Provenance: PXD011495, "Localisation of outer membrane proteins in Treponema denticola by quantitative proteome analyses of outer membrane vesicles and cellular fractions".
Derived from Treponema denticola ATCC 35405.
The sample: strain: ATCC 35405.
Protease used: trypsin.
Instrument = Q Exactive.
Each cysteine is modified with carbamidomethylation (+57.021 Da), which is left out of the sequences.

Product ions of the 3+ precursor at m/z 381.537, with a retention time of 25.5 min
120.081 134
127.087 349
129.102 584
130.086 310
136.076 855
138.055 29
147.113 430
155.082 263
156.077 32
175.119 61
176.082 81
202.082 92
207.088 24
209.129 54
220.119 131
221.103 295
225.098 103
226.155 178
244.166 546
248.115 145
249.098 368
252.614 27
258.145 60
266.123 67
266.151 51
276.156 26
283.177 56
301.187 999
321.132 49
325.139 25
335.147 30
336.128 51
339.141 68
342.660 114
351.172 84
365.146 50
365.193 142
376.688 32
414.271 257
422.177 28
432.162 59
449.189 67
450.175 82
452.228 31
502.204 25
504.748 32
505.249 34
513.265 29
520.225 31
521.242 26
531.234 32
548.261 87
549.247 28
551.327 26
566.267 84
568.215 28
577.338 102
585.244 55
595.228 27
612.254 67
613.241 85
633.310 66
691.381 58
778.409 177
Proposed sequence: VQHSNYLGPK, 99%
Modifications: none
Elemental formula: C51H79N15O15
Calculated monoisotopic mass: 1141.5880 Da
Cleavages seen: 7 of 9
Source protein: Modulator of DNA gyrase family protein (TDE_1310, Q73N46)
Observed mass: 1141.589 Da
Fragment annotation:
120.081 134 unassigned
127.087 349 GP-CO internal
129.102 584 y(1)-H2O
130.086 310 y(1)-NH3
136.076 855 imm. Y
138.055 29 unassigned
147.113 430 y(1)
155.082 263 GP internal
156.077 32 unassigned
175.119 61 unassigned
176.082 81 unassigned
202.082 92 SN internal
207.088 24 HS-H2O internal
209.129 54 unassigned
220.119 131 unassigned
221.103 295 unassigned
225.098 103 HS internal
226.155 178 y(2)-H2O
244.166 546 y(2)
248.115 145 unassigned
249.098 368 unassigned
252.614 27 unassigned
258.145 60 unassigned
266.123 67 QH internal
266.151 51 unassigned
276.156 26 unassigned
283.177 56 y(3)-H2O
301.187 999 y(3)
321.132 49 HSN-H2O internal
325.139 25 unassigned
335.147 30 unassigned
336.128 51 unassigned
339.141 68 HSN internal
342.660 114 unassigned
351.172 84 unassigned
365.146 50 SNY internal
365.193 142 b(3)
376.688 32 unassigned
414.271 257 y(4)
422.177 28 unassigned
432.162 59 unassigned
449.189 67 unassigned
450.175 82 unassigned
452.228 31 b(4)
502.204 25 HSNY internal
504.748 32 unassigned
505.249 34 unassigned
513.265 29 y(9)-H2O++
520.225 31 unassigned
521.242 26 unassigned
531.234 32 unassigned
548.261 87 b(5)-H2O
549.247 28 b(5)-NH3
551.327 26 unassigned
566.267 84 b(5)
568.215 28 unassigned
577.338 102 y(5)
585.244 55 unassigned
595.228 27 unassigned
612.254 67 unassigned
613.241 85 unassigned
633.310 66 unassigned
691.381 58 y(6)
778.409 177 y(7)